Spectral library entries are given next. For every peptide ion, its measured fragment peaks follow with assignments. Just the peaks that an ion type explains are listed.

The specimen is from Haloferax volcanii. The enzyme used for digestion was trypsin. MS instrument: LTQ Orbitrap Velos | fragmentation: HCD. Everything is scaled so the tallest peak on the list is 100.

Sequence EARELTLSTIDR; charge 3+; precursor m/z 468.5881
(102.055,16%) (a1)
(158.093,8%) (y1-NH3)
(175.119,73%) (y1)
(273.120,29%) (y2-NH3)
(290.147,21%) (y2)
(339.177,13%) (b3-H2O)
(341.681,6%) (b6-H2O++)
(357.186,11%) (b3)
(386.201,8%) (y3-NH3)
(403.230,36%) (y3)
(458.238,15%) (a4)
(486.229,22%) (b4)
(504.279,40%) (y4)
(571.322,28%) (a5)
(581.310,12%) (b5-H2O)
(591.310,100%) (y5)
(599.320,28%) (b5)
(672.368,24%) (a6)
(682.352,63%) (b6-H2O)
(700.363,45%) (b6)
(704.394,24%) (y6)
Confidence: confident, 99%

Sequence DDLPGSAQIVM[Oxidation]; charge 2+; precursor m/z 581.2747
(166.054,100%) (y1)
(231.061,87%) (b2)
(265.122,65%) (y2)
(441.206,73%) (PGSAQ internal)
(818.406,55%) (y8)
Confidence: confident, 99%